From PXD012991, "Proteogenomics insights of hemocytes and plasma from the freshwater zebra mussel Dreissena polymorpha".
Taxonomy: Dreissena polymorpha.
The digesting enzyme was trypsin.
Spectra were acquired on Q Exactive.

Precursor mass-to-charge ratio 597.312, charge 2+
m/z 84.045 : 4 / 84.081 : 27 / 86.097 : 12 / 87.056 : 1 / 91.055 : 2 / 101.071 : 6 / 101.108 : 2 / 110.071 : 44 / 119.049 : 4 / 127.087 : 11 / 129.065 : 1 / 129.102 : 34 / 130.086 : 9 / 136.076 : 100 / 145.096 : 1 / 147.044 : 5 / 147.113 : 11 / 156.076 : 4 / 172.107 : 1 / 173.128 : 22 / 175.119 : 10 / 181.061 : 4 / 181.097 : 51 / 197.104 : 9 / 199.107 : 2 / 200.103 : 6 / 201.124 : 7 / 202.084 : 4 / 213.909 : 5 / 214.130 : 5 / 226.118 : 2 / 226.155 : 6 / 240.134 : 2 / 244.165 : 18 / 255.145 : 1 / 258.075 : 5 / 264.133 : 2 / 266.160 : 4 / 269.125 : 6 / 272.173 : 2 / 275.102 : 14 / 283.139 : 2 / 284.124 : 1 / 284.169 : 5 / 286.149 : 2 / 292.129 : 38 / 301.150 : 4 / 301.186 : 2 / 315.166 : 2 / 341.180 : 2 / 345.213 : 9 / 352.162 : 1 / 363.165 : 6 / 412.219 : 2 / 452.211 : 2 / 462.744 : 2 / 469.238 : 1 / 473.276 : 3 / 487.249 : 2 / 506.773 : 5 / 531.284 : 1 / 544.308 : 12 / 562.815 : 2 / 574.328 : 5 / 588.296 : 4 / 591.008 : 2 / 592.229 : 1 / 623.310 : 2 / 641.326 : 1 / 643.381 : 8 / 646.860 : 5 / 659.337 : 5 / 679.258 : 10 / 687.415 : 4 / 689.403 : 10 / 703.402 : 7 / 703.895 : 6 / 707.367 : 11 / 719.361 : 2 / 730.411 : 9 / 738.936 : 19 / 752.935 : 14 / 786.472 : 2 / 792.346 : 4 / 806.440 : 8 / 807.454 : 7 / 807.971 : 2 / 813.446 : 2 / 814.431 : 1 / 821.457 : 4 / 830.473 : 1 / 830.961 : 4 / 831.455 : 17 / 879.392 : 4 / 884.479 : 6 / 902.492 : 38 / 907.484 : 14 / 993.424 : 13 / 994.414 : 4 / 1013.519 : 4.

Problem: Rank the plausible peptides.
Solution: YQATSVAQTPK
Confidence: secure, 99%

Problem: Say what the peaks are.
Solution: immonium Q-NH3 at 84.05; immonium K-NH3 at 84.08; immonium Q at 101.07; immonium K at 101.11; y1-H2O at 129.10; y1-NH3 at 130.09; immonium Y at 136.08; y1 at 147.11; y2-H2O at 226.16; y2 at 244.17; a2 at 264.13; b2-NH3 at 275.10; internal-QAT-H2O at 283.14; b2 at 292.13; internal-QAT at 301.15; y3 at 345.21; b3 at 363.17; y4 at 473.28; y10-H2O++ at 506.77; y5 at 544.31; y6 at 643.38; y7 at 730.41; y8-H2O at 813.45; y8-NH3 at 814.43; y8 at 831.46; y9-H2O at 884.48; y9 at 902.49; y10-NH3 at 1013.52
Further peaks fit a co-eluting peptide: TVNSLSC(cam)C(cam)PR (2+, m/z 597.27): y1 at 175.12; b2 at 201.12; y2 at 272.17; b3 at 315.17; y4 at 592.23; y6 at 792.35; y8 at 993.42